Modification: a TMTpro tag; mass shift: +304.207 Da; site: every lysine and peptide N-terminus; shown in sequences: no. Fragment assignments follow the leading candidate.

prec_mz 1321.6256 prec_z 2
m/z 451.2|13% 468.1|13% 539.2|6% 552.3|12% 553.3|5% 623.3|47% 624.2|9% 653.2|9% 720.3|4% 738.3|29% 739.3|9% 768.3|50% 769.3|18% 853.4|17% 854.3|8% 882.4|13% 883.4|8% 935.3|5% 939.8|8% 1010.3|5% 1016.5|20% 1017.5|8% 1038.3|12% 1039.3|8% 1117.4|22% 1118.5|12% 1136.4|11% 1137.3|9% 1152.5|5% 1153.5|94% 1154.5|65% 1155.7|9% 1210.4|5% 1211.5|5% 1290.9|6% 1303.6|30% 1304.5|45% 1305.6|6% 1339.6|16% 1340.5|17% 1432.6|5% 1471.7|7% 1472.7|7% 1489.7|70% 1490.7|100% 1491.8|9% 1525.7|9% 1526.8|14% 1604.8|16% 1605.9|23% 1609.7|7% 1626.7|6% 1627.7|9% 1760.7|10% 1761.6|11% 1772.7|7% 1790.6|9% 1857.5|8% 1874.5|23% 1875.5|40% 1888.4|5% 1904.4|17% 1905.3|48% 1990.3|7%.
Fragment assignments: y1 at 451.2 | b1 at 468.1 | b2 at 539.2 | y2 at 552.3 | y2 iso1 at 553.3 | y3 at 623.3 | y3 iso1 at 624.2 | b3 at 653.2 | y4-H2O at 720.3 | y4 at 738.3 | y4 iso1 at 739.3 | b4 at 768.3 | b4 iso1 at 769.3 | y5 at 853.4 | b5 at 882.4 | b5 iso1 at 883.4 | y6 at 1016.5 | y6 iso1 at 1017.5 | b7 at 1038.3 | b7 iso1 at 1039.3 | y7 at 1117.4 | y7 iso1 at 1118.5 | b8-NH3 at 1136.4 | b8-NH3 iso1 at 1137.3 | b8 at 1153.5 | b8 iso1 at 1154.5 | b9 at 1210.4 | y8 at 1303.6 | b10 at 1339.6 | y9 at 1432.6 | y10-H2O at 1471.7 | y10 at 1489.7 | b11 at 1525.7 | y11 at 1604.8 | b12-NH3 at 1609.7 | b12 at 1626.7 | y13 at 1760.7 | y13 iso1 at 1761.6 | b13-NH3 at 1772.7
Ranked matches:
* YANDNGVDGEWTYDDATK (confidence 99%)
Molecular formula: C103[13C]14H170N24[15N]4O41
Calculated mass: 2641.2429 Da
Error: -2.4 ppm
Cleavages seen: 16 of 17
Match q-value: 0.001
Protein: Immunoglobulin G-binding protein G (spg, P06654)
Position in protein: 259-276
Protein's organism: Streptococcus sp.
Termini: one end was not made by the enzyme
Order not shown by the fragments: G6-V7

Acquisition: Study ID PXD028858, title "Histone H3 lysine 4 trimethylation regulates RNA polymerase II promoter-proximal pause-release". Organism: Mus musculus. Experimental condition: strain: E14 embryonic stem cells, DPY30-mAID; material: cells; extract: immunoprecipitate; mixed conditions: vehicle (DMSO) 0 h and auxin 8 h; anti-RNA polymerase II and IgG control pull-downs. The digestion used trypsin. The instrument was Orbitrap Fusion Lumos, and the fragmentation method was CID. Fragments were measured at unit resolution, so match them within 0.5 m/z.